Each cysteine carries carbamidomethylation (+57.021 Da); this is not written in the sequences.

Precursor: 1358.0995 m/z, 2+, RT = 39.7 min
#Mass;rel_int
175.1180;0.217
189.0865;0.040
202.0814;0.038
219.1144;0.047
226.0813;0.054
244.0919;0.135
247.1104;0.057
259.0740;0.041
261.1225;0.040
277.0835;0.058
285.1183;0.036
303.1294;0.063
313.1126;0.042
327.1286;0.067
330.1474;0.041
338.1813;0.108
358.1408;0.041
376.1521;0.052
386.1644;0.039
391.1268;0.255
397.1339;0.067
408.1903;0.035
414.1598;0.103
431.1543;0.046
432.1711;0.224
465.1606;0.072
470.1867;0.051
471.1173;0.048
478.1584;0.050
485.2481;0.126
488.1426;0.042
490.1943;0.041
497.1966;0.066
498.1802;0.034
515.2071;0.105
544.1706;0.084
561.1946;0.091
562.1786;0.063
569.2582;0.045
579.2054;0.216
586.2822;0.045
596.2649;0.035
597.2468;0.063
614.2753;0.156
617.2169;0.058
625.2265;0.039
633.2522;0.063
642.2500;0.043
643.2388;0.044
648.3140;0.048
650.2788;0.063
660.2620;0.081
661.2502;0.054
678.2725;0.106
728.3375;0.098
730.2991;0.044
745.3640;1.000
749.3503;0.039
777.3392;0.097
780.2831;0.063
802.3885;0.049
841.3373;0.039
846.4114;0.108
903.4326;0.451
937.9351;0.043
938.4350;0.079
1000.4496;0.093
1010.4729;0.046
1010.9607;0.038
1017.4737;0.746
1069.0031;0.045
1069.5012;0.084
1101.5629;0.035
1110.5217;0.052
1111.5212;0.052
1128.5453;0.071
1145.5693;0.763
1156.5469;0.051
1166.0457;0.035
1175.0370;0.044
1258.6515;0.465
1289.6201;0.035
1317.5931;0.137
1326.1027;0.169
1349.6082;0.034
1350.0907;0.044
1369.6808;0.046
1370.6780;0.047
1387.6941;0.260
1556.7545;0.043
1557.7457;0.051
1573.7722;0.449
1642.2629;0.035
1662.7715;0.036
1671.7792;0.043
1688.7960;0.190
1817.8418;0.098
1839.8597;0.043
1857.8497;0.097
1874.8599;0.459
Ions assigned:
ion	m/z
y(1)	175.1180
y(2)	338.1813
y(3)	485.2481
y(4)	648.3140
y(5)	745.3640
y(6)	846.4114
y(7)	903.4326
y(8)	1017.4737
y(9)	1145.5693
y(10)	1258.6515
y(11)	1387.6941
y(12)	1573.7722
y(13)	1688.7960
y(14)	1817.8418
y(15)	1874.8599
y(15)++	937.9351
y(17)++	1069.0031
b(2)	189.0865
b(3)	303.1294
b(4)	432.1711
b(5)	579.2054
b(6)	678.2725
b(7)	841.3373
y(5)-NH3	728.3375
y(8)-NH3	1000.4496
y(9)-NH3	1128.5453
y(11)-H2O	1369.6808
y(11)-NH3	1370.6780
y(12)-NH3	1556.7545
y(13)-NH3	1671.7792
y(15)-NH3	1857.8497
y(16)-NH3++	1010.9607
b(3)-H2O	285.1183
b(4)-H2O	414.1598
b(5)-CH4SO	515.2071
b(5)-H2O	561.1946
b(5)-NH3	562.1786
b(6)-CH4SO	614.2753
b(6)-H2O	660.2620
b(6)-NH3	661.2502
b(7)-CH4SO	777.3392
a(6)	650.2788
precursor-CH4SO++	1326.1027
SN internal	202.0814
M[Oxidation]V-CO internal	219.1144
NE-H2O internal	226.0813
NE internal	244.0919
M[Oxidation]V internal	247.1104
EM[Oxidation]-H2O internal	259.0740
PY internal	261.1225
EM[Oxidation] internal	277.0835
EM[Oxidation]V-H2O internal	358.1408
EM[Oxidation]V internal	376.1521
NEM[Oxidation] internal	391.1268
PYF internal	408.1903
EDW internal	431.1543
YGED internal	465.1606
SNEM[Oxidation] internal	478.1584
NEM[Oxidation]V internal	490.1943
y(15)++ iso1	938.4350
y(17)++ iso1	1069.5012
y(12)-NH3 iso1	1557.7457
Shortlist: {"TSNEM[Oxidation]VYGEDWEIKNGTPYFYR": 0.99}
Formula: C122H171N29O40S
Calculated monoisotopic mass: 2714.1959 Da
Share of listed intensity explained: 83%
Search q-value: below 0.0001
Source protein: SusC-like TonB-dependent receptor (Fjoh_4814, A5FAF5)
Residues: 301-322
Precursor neutral mass: 2714.184 Da
Stretches of unproven order: T1-S2

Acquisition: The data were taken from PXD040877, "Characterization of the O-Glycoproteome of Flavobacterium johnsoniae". Origin (species): Flavobacterium johnsoniae UW101. Experimental condition: strain: UW101; extract: SDS-PAGE gel bands, trypsin digest. Cleaved with trypsin. Which instrument? Orbitrap Fusion Lumos.